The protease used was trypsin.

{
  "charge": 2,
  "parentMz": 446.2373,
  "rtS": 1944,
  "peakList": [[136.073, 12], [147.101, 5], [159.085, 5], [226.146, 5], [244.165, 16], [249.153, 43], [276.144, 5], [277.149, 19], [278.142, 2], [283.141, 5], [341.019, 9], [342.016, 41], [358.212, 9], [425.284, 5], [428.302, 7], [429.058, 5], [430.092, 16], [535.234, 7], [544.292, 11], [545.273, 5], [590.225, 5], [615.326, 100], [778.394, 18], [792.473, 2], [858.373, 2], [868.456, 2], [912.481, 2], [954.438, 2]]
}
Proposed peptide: LYAWNPK
Posterior probability: 99%
Molecular formula: C44H62N10O10; Monoisotopic mass: 890.4650 Da; Error: -5.6 ppm; Bond coverage: 5 of 6; Order not fixed by the main ion series: P6-K7
What each peak is: Y immonium = 136.073; y2 = 244.165; b2 = 277.149; y3 = 358.212; int(YAWN) = 535.234; y4 = 544.292; y5 = 615.326; y6 = 778.394